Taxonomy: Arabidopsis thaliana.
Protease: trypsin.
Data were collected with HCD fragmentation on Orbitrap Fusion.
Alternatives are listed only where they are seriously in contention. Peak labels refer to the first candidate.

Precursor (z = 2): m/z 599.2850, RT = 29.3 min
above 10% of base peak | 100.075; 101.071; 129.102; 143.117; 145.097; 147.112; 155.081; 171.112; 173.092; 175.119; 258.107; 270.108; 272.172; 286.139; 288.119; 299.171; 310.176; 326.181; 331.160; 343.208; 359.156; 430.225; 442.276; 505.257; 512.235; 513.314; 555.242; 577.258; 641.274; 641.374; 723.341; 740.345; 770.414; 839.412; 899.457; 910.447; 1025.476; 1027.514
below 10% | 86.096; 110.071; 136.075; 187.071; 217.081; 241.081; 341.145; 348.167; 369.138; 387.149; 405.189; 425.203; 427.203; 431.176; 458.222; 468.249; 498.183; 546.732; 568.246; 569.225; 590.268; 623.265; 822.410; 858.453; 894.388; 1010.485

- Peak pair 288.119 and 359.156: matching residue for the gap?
  Here the gap is 71.037, a match for alanine (A) with its residue mass of 71.037.

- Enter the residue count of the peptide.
  Residue count: 11.

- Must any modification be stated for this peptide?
  None.

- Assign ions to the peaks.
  [(147.112, "y1 +K"), (310.176, "y2 +Y"), (425.203, "y3 +D"), (512.235, "y4 +S"), (641.274, "y5 +E"), (740.345, "y6 +V"), (839.412, "y7 +V"), (910.447, "y8 +A"), (1025.476, "y9 +D"), (173.092, "b2 +AT"), (288.119, "b3 +D"), (359.156, "b4 +A"), (458.222, "b5 +V"), (129.102, "y1-H2O"), (623.265, "y5-H2O"), (155.081, "b2-H2O"), (270.108, "b3-H2O"), (341.145, "b4-H2O"), (145.097, "a2"), (331.160, "a4"), (143.117, "internal-AV-CO"), (171.112, "internal-AV"), (187.071, "internal-DA"), (217.081, "internal-TD"), (286.139, "internal-DAV"), (431.176, "internal-VESD"), (136.075, "imm(Y)")]

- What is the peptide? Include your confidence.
  ATDAVVESDYK (very high)

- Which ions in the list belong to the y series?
  y1, y2, y3, y4, y5, y6, y7, y8 and y9.

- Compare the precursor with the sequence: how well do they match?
  Calc. m/z 599.2853, error -0.5 ppm.

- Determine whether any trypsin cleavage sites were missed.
  No missed cleavages.

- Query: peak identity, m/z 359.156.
  m/z 359.156 is b4: the first 4 residues (ATDA), charge 1+.